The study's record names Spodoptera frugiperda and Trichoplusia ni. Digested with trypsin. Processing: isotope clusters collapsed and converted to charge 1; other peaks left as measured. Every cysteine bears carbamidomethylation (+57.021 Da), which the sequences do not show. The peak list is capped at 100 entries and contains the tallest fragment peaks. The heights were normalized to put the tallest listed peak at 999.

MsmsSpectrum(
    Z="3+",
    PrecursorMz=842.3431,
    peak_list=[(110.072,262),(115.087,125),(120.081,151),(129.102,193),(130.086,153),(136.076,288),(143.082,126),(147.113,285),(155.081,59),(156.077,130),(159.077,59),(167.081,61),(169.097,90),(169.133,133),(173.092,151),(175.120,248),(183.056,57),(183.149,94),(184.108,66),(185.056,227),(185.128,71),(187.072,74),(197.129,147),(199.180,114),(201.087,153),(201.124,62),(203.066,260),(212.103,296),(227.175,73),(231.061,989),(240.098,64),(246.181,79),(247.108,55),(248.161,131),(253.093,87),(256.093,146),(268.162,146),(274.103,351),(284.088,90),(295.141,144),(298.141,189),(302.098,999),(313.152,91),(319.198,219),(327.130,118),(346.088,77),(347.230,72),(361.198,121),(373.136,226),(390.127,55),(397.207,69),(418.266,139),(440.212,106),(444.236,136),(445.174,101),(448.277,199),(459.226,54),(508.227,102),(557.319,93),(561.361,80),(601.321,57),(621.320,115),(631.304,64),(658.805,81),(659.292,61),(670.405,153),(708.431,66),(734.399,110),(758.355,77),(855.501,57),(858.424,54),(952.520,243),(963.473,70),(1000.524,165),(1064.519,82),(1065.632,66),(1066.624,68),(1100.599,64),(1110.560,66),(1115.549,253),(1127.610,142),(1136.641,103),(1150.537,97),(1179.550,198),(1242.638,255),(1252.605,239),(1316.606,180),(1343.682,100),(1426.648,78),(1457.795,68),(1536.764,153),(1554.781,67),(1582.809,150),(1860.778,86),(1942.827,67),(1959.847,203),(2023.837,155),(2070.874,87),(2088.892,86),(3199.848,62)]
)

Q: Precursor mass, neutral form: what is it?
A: It is 2524.007 Da, since (m/z − 1.00728) × 3 gives that value.

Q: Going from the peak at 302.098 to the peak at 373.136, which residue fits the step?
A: A residue mass of 71.037, that of alanine (A), matches the observed gap of 71.038.

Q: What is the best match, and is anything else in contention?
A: DDAAEYDDDAQHDTNDIIM(ox)WR
Confidence: 99%
Competing matches: none found

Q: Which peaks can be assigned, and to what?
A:
ion	m/z
immonium H	110.072
immonium Y	136.076
y1	175.120
a2	203.066
b2	231.061
a3	274.103
b3-H2O	284.088
b3	302.098
int. DDD	346.088
y2	361.198
b4	373.136
y3-CH4SO	444.236
y4-CH4SO	557.319
y4	621.320
y10^2	658.805
y5-CH4SO	670.405
y5	734.399
y12^2	758.355
y7	963.473
y8-CH4SO	1000.524
y8	1064.519
y9-CH4SO	1115.549
y9	1179.550
y10-CH4SO	1252.605
y10	1316.606
y11-H2O	1426.648
y15	1860.778
y16-CH4SO	1959.847
y16	2023.837
y17-CH4SO	2088.892

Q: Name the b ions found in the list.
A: b2, b3 and b4.

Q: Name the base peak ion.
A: The ion b3 accounts for m/z 302.098: the first 3 residues (DDA), charge 1+.

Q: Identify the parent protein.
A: Dynactin subunit 4 (LOC118268469, A0A9R0F506, Spodoptera frugiperda), residues 404 to 424.